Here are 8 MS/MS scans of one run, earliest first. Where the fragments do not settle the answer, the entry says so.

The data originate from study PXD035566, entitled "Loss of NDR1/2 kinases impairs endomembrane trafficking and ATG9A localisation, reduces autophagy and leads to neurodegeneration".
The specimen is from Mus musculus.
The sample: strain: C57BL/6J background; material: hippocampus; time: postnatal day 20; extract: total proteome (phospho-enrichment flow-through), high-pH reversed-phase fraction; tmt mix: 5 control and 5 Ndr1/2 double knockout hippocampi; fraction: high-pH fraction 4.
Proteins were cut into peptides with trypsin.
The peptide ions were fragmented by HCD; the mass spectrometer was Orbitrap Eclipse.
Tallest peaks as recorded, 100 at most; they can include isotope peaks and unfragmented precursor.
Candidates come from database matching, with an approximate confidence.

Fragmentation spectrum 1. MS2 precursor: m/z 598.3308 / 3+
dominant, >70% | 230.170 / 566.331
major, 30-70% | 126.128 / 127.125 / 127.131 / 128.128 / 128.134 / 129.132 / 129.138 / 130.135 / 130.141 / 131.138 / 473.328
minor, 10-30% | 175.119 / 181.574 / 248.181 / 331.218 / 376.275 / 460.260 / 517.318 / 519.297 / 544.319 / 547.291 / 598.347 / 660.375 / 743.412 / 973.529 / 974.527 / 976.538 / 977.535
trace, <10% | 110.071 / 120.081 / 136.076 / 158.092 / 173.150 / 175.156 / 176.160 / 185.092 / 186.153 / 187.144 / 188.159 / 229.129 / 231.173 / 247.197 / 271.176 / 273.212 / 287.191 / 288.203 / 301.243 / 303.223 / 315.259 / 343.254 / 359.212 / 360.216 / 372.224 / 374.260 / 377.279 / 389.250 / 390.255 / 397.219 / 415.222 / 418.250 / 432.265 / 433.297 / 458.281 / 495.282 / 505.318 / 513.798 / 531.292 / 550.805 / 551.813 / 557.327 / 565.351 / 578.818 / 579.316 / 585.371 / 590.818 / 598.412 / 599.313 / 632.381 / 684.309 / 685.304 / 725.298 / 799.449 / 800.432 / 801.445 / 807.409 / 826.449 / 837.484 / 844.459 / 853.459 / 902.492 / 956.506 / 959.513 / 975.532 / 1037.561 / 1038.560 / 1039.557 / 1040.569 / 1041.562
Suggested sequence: unassigned

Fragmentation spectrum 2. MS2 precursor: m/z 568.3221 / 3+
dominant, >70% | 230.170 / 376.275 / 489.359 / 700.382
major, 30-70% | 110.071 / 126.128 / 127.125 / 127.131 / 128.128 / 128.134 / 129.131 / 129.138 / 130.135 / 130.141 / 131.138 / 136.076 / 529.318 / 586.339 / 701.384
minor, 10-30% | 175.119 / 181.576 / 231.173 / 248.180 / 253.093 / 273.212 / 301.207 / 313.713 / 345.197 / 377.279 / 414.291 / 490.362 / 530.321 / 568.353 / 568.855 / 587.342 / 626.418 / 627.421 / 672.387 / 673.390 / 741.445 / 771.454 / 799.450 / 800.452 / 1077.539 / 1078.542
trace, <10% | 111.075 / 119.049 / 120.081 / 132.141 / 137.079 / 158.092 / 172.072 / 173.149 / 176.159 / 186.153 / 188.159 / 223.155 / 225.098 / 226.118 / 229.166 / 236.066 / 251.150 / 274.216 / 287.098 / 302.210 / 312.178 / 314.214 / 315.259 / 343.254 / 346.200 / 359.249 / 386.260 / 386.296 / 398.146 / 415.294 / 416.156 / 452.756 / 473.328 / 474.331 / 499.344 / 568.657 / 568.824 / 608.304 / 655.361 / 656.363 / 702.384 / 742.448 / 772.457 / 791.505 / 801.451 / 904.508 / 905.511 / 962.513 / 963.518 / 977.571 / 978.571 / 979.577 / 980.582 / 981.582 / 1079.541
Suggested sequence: (tmt)-ALDGNVYDHLK(tmt)
Confidence: 99%
Molecular formula: C71[13C]8H125N17[15N]2O22 | Calculated monoisotopic mass: 1701.9456 Da | Bond coverage: 10 of 10 | Protein match: F-BAR and double SH3 domains protein 2 (Fchsd2, Q3USJ8)
Peak labels: 110.071 immonium H, 111.075 immonium H 13C, 126.128 reporter ion, 127.125 reporter ion, 127.131 reporter ion, 128.128 reporter ion, 128.134 reporter ion, 129.131 reporter ion, 129.138 reporter ion, 130.135 reporter ion, 130.141 reporter ion, 131.138 reporter ion, 132.141 reporter ion 13C, 136.076 immonium Y, 137.079 immonium Y 13C, 172.072 GN internal, 223.155 HL-CO internal, 225.098 DH-CO internal, 230.170 intact tag, 231.173 intact tag 13C, 251.150 HL internal, 253.093 DH internal, 273.212 a1, 274.216 a1 13C, 287.098 DGN internal, 301.207 b1, 302.210 b1 13C, 313.713 y3^2, 314.214 y3^2 13C, 359.249 y1-NH3, 376.275 y1, 377.279 y1 13C, 386.296 a2, 414.291 b2, 415.294 b2 13C, 416.156 YDH internal, 452.756 y5^2, 489.359 y2, 490.362 y2 13C, 529.318 b3, 530.321 b3 13C, 586.339 b4, 587.342 b4 13C, 626.418 y3, 627.421 y3 13C, 672.387 a5, 673.390 a5 13C, 700.382 b5, 701.384 b5 13C, 702.384 b5 13C2, 741.445 y4, 742.448 y4 13C, 771.454 a6, 772.457 a6 13C, 799.450 b6, 800.452 b6 13C, 801.451 b6 13C2, 904.508 y5, 905.511 y5 13C, 962.513 b7, 963.518 b7 13C, 1077.539 b8, 1078.542 b8 13C, 1079.541 b8 13C2

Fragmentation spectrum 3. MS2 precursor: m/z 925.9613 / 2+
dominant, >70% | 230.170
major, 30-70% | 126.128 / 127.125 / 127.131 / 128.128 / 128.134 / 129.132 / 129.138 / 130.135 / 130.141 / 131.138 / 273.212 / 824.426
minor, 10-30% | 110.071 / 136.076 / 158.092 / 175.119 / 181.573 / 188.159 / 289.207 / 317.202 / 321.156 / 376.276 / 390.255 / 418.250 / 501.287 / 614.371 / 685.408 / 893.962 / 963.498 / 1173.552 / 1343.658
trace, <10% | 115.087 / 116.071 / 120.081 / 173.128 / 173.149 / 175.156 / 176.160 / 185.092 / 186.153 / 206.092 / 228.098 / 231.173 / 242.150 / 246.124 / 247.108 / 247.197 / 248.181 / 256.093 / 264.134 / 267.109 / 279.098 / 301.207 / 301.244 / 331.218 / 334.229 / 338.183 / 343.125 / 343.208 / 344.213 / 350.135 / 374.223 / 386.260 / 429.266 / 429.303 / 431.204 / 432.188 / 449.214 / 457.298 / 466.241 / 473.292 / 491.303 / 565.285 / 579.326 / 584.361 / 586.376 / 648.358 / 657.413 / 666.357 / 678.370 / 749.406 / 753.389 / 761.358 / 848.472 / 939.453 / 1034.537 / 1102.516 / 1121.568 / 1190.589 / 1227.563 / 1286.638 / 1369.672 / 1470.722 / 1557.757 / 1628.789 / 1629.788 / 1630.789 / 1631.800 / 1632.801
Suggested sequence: (tmt)-STM(ox)LAYDASSIQYR
Confidence: 99%
Molecular formula: C77[13C]4H128N19[15N]O27S | Calculated monoisotopic mass: 1849.9083 Da | Bond coverage: 13 of 13 | Protein match: Gamma-aminobutyric acid receptor subunit beta-2 (Gabrb2, P63137)
Peak labels: 126.128 reporter ion, 127.125 reporter ion, 127.131 reporter ion, 128.128 reporter ion, 128.134 reporter ion, 129.132 reporter ion, 129.138 reporter ion, 130.135 reporter ion, 130.141 reporter ion, 131.138 reporter ion, 136.076 immonium Y, 158.092 y1-NH3, 175.119 y1, 230.170 intact tag, 231.173 intact tag 13C, 289.207 a1, 317.202 b1, 321.156 y2-NH3, 338.183 y2, 350.135 AYD internal, 390.255 a2, 418.250 b2, 449.214 y3-NH3, 466.241 y3, 501.287 b3-CH4SO, 565.285 b3, 579.326 y4, 614.371 b4-CH4SO, 666.357 y5, 678.370 b4, 685.408 b5-CH4SO, 749.406 b5, 753.389 y6, 824.426 y7, 848.472 b6-CH4SO, 893.962 precursor-CH4SO^2, 939.453 y8, 963.498 b7-CH4SO, 1034.537 b8-CH4SO, 1102.516 y9, 1121.568 b9-CH4SO, 1173.552 y10, 1286.638 y11, 1369.672 y12-CH4SO, 1470.722 y13-CH4SO

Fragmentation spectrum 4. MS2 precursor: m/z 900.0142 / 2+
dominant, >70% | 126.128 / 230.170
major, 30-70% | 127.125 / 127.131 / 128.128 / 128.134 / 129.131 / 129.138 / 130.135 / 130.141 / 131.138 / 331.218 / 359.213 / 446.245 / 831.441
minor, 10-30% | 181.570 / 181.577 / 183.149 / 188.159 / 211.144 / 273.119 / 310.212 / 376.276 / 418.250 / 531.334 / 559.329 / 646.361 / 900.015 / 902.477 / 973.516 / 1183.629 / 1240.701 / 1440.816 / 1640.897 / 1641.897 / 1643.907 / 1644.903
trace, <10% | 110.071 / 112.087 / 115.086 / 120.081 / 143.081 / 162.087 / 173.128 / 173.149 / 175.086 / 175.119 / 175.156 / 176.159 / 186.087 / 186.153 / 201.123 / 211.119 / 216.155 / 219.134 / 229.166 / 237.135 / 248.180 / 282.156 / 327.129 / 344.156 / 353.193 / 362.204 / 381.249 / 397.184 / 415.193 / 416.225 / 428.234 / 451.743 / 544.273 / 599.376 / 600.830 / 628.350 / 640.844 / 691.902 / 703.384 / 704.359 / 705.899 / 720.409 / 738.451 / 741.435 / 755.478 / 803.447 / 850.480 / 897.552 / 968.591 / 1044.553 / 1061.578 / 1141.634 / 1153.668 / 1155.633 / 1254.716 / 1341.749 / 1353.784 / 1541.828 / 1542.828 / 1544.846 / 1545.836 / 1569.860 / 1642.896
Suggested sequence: not identified

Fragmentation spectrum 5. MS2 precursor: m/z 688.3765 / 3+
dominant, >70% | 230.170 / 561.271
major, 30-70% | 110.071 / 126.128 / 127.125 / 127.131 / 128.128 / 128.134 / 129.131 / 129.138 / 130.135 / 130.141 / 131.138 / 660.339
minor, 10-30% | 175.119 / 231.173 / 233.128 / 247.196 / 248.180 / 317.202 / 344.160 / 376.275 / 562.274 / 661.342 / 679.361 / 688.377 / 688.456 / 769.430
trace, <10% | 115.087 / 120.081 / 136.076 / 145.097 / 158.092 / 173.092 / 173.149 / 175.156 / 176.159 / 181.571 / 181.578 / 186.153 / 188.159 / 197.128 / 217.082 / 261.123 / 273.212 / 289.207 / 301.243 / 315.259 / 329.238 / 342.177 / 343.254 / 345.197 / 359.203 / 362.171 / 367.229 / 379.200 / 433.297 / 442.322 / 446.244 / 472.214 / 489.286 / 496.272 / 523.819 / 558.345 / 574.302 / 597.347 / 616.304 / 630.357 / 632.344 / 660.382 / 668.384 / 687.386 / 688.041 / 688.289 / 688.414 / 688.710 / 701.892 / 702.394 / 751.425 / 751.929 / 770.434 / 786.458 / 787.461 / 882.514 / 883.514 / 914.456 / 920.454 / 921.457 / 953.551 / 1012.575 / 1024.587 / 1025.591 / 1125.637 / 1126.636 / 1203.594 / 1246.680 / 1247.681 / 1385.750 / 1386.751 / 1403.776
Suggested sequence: no reliable match

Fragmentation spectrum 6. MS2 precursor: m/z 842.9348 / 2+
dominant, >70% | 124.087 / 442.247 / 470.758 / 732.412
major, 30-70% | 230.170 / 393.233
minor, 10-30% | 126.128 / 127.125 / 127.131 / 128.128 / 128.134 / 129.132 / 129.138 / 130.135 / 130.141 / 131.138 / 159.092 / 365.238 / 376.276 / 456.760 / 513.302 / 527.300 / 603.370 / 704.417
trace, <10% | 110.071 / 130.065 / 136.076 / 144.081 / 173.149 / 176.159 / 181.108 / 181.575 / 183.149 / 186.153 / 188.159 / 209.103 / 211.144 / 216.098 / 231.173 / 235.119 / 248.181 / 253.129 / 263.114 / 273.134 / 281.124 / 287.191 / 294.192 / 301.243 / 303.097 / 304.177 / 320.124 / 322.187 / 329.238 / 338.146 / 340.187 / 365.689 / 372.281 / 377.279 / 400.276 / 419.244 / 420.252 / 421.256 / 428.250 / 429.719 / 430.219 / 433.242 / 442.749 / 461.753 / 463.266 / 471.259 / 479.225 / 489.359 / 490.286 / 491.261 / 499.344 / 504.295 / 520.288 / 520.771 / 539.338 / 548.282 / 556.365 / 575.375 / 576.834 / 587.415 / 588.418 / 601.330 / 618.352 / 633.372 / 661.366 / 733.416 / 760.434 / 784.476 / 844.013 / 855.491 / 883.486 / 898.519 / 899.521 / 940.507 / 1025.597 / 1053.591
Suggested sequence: no peptide assigned

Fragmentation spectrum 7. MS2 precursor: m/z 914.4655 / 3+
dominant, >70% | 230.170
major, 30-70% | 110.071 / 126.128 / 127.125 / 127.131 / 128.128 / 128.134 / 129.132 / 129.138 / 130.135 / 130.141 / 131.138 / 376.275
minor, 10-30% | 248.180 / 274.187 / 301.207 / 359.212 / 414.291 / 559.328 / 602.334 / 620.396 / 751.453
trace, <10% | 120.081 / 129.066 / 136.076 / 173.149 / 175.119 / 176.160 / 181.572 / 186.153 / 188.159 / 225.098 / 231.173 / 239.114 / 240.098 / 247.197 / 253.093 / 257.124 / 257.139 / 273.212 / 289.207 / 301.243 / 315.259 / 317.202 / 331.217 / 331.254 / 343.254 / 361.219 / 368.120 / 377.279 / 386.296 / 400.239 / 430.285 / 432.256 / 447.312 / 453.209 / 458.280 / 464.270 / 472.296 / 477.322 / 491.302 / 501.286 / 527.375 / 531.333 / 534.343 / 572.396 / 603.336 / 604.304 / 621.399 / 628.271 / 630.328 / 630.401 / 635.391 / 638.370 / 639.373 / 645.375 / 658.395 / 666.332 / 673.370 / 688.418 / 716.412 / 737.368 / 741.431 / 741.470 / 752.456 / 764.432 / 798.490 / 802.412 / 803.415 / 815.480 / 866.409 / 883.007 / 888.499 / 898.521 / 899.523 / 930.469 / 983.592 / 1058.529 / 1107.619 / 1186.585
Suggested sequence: unidentified
Some peaks fit a peptide that may have been co-isolated: (tmt)-ELSVM(ox)FIETSAK(tmt) (2+), giving 376.275 y1, 447.312 y2, 472.296 b2, 534.343 y3, 559.328 b3, 635.391 y4, 658.395 b4, 764.432 y5

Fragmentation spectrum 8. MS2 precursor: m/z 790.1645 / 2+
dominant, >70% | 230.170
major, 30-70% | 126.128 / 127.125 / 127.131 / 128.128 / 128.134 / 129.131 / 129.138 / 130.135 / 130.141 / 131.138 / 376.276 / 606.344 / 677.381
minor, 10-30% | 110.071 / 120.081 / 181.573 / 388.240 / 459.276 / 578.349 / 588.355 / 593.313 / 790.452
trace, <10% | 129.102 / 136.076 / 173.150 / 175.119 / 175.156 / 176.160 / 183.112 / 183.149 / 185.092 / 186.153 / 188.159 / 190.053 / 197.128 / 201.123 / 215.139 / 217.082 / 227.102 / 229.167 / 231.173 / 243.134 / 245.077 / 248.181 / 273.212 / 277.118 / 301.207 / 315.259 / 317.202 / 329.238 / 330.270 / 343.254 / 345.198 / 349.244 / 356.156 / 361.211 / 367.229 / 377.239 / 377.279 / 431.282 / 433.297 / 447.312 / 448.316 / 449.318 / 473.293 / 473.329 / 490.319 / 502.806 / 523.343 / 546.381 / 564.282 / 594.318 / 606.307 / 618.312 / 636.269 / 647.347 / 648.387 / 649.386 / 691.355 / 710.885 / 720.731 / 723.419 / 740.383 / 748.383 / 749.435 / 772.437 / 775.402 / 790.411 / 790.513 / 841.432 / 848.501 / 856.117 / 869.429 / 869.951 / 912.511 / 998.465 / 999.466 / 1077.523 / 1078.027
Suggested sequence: no peptide assigned